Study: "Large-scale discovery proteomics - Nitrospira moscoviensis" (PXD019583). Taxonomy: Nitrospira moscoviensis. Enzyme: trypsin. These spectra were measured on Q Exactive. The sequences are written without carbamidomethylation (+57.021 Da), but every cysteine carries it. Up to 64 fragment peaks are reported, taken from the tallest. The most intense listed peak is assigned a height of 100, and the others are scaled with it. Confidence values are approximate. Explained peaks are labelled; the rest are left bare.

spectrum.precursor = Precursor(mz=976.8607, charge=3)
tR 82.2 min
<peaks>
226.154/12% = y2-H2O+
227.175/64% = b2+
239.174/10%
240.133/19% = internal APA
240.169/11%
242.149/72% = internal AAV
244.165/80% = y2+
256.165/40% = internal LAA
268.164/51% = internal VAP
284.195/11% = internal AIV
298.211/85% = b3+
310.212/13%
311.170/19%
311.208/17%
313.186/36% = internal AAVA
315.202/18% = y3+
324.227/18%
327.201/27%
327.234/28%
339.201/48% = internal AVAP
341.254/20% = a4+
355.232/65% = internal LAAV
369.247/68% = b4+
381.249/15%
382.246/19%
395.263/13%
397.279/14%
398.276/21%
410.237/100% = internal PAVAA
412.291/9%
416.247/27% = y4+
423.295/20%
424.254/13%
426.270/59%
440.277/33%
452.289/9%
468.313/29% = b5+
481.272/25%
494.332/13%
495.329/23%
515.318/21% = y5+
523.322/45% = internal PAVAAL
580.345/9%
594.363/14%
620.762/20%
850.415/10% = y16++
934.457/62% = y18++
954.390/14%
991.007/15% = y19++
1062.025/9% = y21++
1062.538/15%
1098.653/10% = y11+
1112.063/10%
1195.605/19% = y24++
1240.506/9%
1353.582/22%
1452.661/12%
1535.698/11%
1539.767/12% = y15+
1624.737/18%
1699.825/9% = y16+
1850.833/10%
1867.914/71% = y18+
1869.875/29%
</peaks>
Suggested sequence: LLAAVAPAVAALPACGCHSALTNAIVTAPK
Probability: 99%
Close rivals: none in contention
Molecular formula: C129H218N36O37S2 | Monoisotopic mass: 2927.5725 Da | Mass error: -4.2 ppm | Share of listed intensity explained: 64% | Cleavages seen: 15 of 29 | Source protein: S-methyl-5'-thioadenosine phosphorylase (mtnP, A0A0K2GHH8) | Residues: 245-274 | Species: Nitrospira moscoviensis | Neutral mass: 2927.560 Da | Order not shown by the fragments: P7-V9, P13-A14, G16-S19, A20-I25, P29-K30